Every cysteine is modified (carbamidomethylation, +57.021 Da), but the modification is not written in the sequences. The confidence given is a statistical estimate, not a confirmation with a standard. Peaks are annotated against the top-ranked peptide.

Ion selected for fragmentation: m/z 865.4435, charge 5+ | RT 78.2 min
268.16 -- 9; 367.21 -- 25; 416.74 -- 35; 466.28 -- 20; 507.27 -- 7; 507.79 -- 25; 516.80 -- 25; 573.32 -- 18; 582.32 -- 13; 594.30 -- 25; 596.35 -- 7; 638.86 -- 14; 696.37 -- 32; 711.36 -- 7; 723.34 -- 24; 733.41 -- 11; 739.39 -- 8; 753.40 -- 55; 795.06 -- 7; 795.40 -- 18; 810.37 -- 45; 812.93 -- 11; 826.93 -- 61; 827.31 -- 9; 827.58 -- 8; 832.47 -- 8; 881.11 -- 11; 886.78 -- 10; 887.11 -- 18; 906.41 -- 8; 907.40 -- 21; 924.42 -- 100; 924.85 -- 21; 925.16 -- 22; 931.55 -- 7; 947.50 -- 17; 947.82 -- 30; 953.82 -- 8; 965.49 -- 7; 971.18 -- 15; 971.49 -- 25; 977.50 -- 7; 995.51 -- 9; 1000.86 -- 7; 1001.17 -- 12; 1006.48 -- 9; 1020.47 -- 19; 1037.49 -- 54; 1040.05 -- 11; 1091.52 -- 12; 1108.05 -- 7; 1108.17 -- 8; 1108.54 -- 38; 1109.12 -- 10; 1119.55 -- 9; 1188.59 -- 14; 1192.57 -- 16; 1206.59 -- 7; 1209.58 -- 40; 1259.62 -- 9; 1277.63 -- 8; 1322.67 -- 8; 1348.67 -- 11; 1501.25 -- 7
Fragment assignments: 507.27: y4 | 594.30: y5 +S | 723.34: y6 +E | 810.37: y7 +S | 924.42: y8 +N | 1037.49: y9 +L | 1108.54: y10 +A | 1209.58: y11 +T | 1322.67: y12 +I | 596.35: b6 | 733.41: b7 +H | 367.21: b7(2+) | 832.47: b8 +V | 416.74: b8(2+) | 931.55: b9 +V | 466.28: b9(2+) | 516.80: b10(2+) +T | 582.32: b11(2+) +M | 638.86: b12(2+) +L | 696.37: b13(2+) +D | 753.40: b14(2+) +N | 826.93: b15(2+) +F | 886.78: b24(3+) | 906.41: y8-H2O | 907.40: y8-NH3 | 1020.47: y9-NH3 | 1091.52: y10-NH3 | 1192.57: y11-NH3 | 507.79: b10-H2O(2+) | 573.32: b11-H2O(2+) | 887.11: b24(3+)+i
First choice: RAALPSHVVTMLDNFPTNLHPMSQLSAAITALNSESNFAR selected as M+1 - 60%; else RAALPSHVVTMLDNFPTN(deam)LHPMSQLSAAITALNSESNFAR - 15%; else RAALPSHVVTMLDNFPTNLHPMSQ(deam)LSAAITALNSESNFAR - 10%; else anything else - 15%
Protein: Citrate synthase, mitochondrial (Cs, Q9CZU6)
Residues: 144-183
Species: Mus musculus

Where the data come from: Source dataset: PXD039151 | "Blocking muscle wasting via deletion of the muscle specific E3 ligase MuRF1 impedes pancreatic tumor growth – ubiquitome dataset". Sampled organism(s): Mus musculus. Digestion was done with trypsin. Recorded with HCD fragmentation (instrument: Orbitrap Fusion Lumos).